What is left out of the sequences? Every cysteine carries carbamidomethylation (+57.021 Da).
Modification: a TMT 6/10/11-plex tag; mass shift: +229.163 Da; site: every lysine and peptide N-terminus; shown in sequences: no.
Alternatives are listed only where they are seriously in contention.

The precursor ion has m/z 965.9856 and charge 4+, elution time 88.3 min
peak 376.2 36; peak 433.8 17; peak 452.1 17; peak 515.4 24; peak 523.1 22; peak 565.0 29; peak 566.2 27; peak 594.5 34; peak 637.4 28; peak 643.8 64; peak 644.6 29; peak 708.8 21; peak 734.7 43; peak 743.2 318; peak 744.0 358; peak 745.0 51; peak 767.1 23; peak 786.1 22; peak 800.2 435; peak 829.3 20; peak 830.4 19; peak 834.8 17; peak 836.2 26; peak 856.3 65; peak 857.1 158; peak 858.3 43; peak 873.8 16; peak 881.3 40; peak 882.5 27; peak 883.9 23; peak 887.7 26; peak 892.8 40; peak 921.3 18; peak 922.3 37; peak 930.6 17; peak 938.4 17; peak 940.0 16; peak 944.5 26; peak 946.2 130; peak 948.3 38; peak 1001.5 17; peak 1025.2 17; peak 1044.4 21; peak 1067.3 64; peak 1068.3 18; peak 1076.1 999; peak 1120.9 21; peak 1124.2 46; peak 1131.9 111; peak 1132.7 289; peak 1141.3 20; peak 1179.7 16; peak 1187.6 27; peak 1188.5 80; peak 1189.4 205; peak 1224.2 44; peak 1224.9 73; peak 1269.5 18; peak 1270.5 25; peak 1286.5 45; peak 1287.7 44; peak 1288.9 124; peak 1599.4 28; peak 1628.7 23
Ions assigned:
y_1 +K 376.2
y_3 +NF 637.4
y_5 +DE 881.3
y_19(2+) 1224.2
b_6 829.3
b_7 +D 944.5
b_9 +DQ 1187.6
b_10 +V 1286.5
b_12(2+) +QA 743.2
b_13(2+) +I 800.2
y_17(2+) or b_19-H2O(2+) 1131.9
y_18(2+) or b_20-H2O(2+) 1188.5
y_5 M+1 882.5
Peptide matches:
1. AGTQELDDQVQAILPDEQVLSEEEIDENFK	90%
Modified residues: only the fixed ones | Precursor error: -3.2 ppm | Bonds covered: 10 of 29 | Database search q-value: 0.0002 | Observed mass: 3859.913 Da

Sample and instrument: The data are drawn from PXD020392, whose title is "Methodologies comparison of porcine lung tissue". Biological source: Sus scrofa domesticus. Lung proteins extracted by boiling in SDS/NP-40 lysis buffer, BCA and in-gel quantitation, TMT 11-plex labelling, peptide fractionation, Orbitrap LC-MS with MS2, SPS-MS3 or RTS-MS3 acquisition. Sample conditions: material: lung tissue; tmt mix: control and hydrogen sulfide inhalation lung samples; fraction: fraction 4. Proteins were subjected to digestion with trypsin. Spectra from Orbitrap Fusion Lumos, fragmentation method CID. Fragment m/z values are accurate only to about 0.5.